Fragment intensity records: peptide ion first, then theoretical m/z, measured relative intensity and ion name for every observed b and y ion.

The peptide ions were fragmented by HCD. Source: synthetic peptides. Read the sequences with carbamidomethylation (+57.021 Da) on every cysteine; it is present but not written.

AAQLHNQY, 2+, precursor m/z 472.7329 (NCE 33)
-----
136.074 / 100 imm(Y)
143.081 / 96 b2
182.081 / 61 y1
271.140 / 23 b3
384.224 / 4 b4
424.183 / 16 y3
521.283 / 12 b5
561.242 / 49 y4
635.326 / 24 b6
674.326 / 31 y5
763.385 / 20 b7
802.384 / 19 y6
873.421 / 15 y7
-----

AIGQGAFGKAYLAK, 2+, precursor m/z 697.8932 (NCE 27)
-----
147.113 / 13 y1
185.128 / 24 b2
218.150 / 18 y2
242.150 / 5 b3
331.234 / 8 y3
370.208 / 7 b4
427.230 / 2 b5
494.297 / 6 y4
498.267 / 4 b6
513.293 / 7 y10^2
532.780 / 2 b11^2
565.334 / 7 y5
577.322 / 13 y11^2
589.322 / 2 b12^2
605.833 / 100 y12^2
624.840 / 1 b13^2
645.336 / 3 b7
662.375 / 14 y13^2
693.429 / 3 y6
702.357 / 1 b8
750.451 / 18 y7
830.452 / 2 b9
897.519 / 23 y8
901.489 / 4 b10
968.556 / 10 y9
1025.578 / 40 y10
1064.552 / 10 b11
1153.636 / 2 y11
1177.636 / 8 b12
1210.658 / 25 y12
1248.674 / 6 b13
-----

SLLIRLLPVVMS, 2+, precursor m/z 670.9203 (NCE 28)
-----
106.050 / 3 y1
201.123 / 10 b2
237.090 / 71 y2
314.207 / 4 b3
336.159 / 10 y3
405.284 / 8 b7^2
453.810 / 40 b8^2
503.345 / 20 b9^2
532.280 / 34 y5
552.879 / 15 b10^2
583.393 / 4 b5
645.364 / 1 y6
696.477 / 6 b6
809.561 / 66 b7
914.549 / 2 y8
1005.682 / 69 b9
1027.633 / 2 y9
1104.750 / 100 b10
1140.717 / 3 y10
1235.791 / 1 b11
-----

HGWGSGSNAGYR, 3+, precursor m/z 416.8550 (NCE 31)
-----
175.119 / 39 y1
195.088 / 36 b2
233.624 / 1 y4^2
263.114 / 1 b5^2
338.182 / 29 y2
381.167 / 12 b3
395.204 / 100 y3
427.681 / 3 b9^2
438.188 / 34 b4
466.241 / 65 y4
525.220 / 13 b5
580.284 / 39 y5
582.242 / 20 b6
667.316 / 6 y6
669.274 / 11 b7
724.337 / 4 y7
783.317 / 11 b8
868.391 / 1 y9
-----

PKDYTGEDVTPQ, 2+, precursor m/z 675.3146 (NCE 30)
-----
147.076 / 10 y1
226.155 / 2 b2
244.129 / 100 y2
345.177 / 8 y3
453.696 / 2 b8^2
504.245 / 1 b4
602.280 / 1 b11^2
605.293 / 2 b5
791.357 / 3 b7
906.384 / 4 b8
1005.452 / 7 b9
1106.500 / 27 b10
-----

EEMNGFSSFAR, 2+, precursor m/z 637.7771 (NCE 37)
-----
175.119 / 32 y1
246.156 / 16 y2
259.092 / 49 b2
390.133 / 2 b3
393.224 / 15 y3
480.257 / 31 y4
567.289 / 100 y5
714.357 / 29 y6
771.378 / 83 y7
885.421 / 67 y8
1016.462 / 38 y9
1145.504 / 3 y10
-----

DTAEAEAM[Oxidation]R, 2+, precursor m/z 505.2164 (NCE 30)
-----
175.119 / 8 y1
217.082 / 46 b2
288.119 / 14 b3
297.139 / 2 y5^2
322.154 / 7 y2
361.661 / 2 y6^2
393.191 / 29 y3
397.179 / 7 y7^2
417.162 / 12 b4
447.703 / 1 y8^2
488.199 / 4 b5
522.234 / 42 y4
593.271 / 100 y5
617.241 / 1 b6
722.314 / 59 y6
793.351 / 53 y7
-----

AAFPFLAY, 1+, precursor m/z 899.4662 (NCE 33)
-----
182.081 / 21 y1
253.118 / 19 y2
290.150 / 35 b3
366.202 / 25 y3
387.203 / 69 b4
513.271 / 7 y4
534.271 / 30 b5
610.324 / 100 y5
647.355 / 38 b6
718.392 / 9 b7
757.392 / 18 y6
-----

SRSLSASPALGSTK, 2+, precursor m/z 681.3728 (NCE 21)
-----
147.113 / 51 y1
244.140 / 28 b2
248.160 / 55 y2
335.193 / 19 y3
392.214 / 72 y4
444.257 / 14 b4
505.298 / 35 y5
514.280 / 22 b11^2
557.796 / 12 b12^2
602.326 / 25 b6
608.320 / 12 b13^2
673.388 / 100 y7
689.358 / 68 b7
760.420 / 38 y8
831.457 / 13 y9
857.448 / 32 b9
918.489 / 14 y10
970.532 / 60 b10
1027.553 / 27 b11
1114.585 / 52 b12
1118.605 / 41 y12
1215.633 / 37 b13
-----

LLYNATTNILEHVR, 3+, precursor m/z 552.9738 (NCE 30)
-----
175.119 / 15 y1
227.175 / 55 b2
274.187 / 12 y2
327.190 / 3 y5^2
411.246 / 25 y3
440.754 / 3 y7^2
491.277 / 16 y8^2
540.289 / 43 y4
541.801 / 25 y9^2
575.319 / 2 b5
577.320 / 40 y10^2
634.341 / 49 y11^2
653.373 / 74 y5
715.873 / 100 y12^2
766.457 / 21 y6
772.415 / 19 y13^2
880.500 / 34 y7
891.457 / 3 b8
981.548 / 43 y8
1082.595 / 32 y9
1153.632 / 22 y10
1267.675 / 6 y11
-----

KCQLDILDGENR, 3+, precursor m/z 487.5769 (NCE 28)
-----
175.119 / 3 y1
289.133 / 1 b2
289.162 / 8 y2
295.630 / 2 y5^2
323.155 / 6 b5^2
352.172 / 6 y6^2
379.697 / 1 b6^2
417.191 / 3 b3
418.204 / 5 y3
475.226 / 43 y4
530.276 / 5 b4
590.253 / 100 y5
645.302 / 52 b5
703.337 / 25 y6
758.387 / 62 b6
816.421 / 2 y7
871.471 / 3 b7
-----